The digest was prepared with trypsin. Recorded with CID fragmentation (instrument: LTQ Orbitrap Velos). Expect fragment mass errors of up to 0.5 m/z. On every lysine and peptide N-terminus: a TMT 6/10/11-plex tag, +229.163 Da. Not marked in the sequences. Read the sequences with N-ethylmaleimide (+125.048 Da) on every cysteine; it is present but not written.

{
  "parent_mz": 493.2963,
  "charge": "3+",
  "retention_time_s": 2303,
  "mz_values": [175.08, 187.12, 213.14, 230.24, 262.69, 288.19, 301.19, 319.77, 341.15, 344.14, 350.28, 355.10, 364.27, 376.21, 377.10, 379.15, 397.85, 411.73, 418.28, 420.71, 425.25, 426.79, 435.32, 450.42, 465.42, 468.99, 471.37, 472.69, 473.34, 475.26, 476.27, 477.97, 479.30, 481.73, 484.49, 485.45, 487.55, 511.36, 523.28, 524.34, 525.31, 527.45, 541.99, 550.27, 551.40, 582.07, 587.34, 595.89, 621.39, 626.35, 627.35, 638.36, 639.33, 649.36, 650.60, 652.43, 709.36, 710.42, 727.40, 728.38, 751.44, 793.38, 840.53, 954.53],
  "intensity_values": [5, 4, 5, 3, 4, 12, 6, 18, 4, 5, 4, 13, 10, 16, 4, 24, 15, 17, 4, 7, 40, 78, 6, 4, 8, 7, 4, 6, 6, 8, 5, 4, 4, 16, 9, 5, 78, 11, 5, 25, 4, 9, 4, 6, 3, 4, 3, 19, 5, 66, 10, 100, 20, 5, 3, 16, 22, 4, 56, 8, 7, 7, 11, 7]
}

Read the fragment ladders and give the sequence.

Precursor at m/z 493.2963 and 3+, hence neutral mass 1476.867 Da.

Series: y; read from: C-terminus; start: water plus a proton (19.018):
y1 175.08: +156.06 = R
y2 288.19: +113.11 = L/I
y3 425.25: +137.06 = H
y4 524.34: +99.09 = V
y5 638.36: +114.02 = N
y6 751.44: +113.08 = L/I
Final y -> MH+: 726.43 = an unresolved gap

b series read N-terminus first; origin at a proton (1.007):
b1 301.19: +300.18 = A with the terminal +229.16
b3 511.36: +210.17 = a gap (could be L/I + P, in either order)
b4 626.35: +114.99 = D
b5 727.40: +101.05 = T
b6 840.53: +113.13 = L/I
b7 954.53: +114.00 = N

Sequence with mass gaps: A[210.17 Da]DTLNVHLR. Read L as L or I.

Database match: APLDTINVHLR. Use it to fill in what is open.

210.17: PL, 210.137 by calculation
Calculated mass 1476.862 Da; observed 1476.867 Da.

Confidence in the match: secure
Annotated peaks:
y1: 175.08
y4^2: 262.69
y2: 288.19
b1: 301.19
y5^2: 319.77
b5^2: 364.27
y6^2: 376.21
b6-H2O^2: 411.73
b6^2: 420.71
y3: 425.25
y7^2: 426.79
y8^2: 484.49
precursor-H2O^3: 487.55
b3: 511.36
y4: 524.34
y4 iso1: 525.31
b8^2: 527.45
b9^2: 595.89
b4: 626.35
b4 iso1: 627.35
y5: 638.36
y5 iso1: 639.33
b10^2: 652.43
b5-H2O: 709.36
b5-H2O iso1: 710.42
b5: 727.40
b5 iso1: 728.38
y6: 751.44
b6: 840.53
b7: 954.53